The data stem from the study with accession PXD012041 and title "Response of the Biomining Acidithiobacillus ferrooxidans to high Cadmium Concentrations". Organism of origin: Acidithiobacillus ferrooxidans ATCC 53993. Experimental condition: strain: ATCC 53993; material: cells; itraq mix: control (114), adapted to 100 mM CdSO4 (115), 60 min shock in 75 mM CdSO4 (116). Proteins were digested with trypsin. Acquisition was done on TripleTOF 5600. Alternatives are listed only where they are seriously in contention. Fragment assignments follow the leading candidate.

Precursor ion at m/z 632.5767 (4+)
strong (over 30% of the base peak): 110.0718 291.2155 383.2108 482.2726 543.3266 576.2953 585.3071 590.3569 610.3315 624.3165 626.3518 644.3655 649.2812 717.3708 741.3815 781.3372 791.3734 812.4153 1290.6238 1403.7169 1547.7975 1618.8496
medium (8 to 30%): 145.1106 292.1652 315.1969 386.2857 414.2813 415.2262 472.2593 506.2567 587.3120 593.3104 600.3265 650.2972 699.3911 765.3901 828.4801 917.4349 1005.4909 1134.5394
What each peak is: 1547.7975: b13+, 110.0718: Imm-H, 610.3315: y5+, 482.2726: y4+, 626.3518: b5-H2O+, 543.3266: b4+, 1618.8496: b14+, 741.3815: y6+, 383.2108: y3+, 812.4153: y7+, 644.3655: b5+, 386.2857: a3+, 828.4801: b7+, 593.3104: y5-NH3+, 414.2813: b3+, 765.3901: b13-H2O++
Shortlist:
  (+144.10)-LGVETIAVDRYADAPAMQVAHR, 90%
Elemental formula: C107[13C]3H179N32[15N]O33S; Matched intensity: 49%; Backbone bonds with an ion: 11 of 21; Source protein: Formate-dependent phosphoribosylglycinamide formyltransferase (purT, A0A2W1K090); Taxon: Acidithiobacillus ferrooxidans; Measured neutral mass: 2526.278 Da; Order taken from the database: L1-V3, I6-A7, V8-D13, A20-R22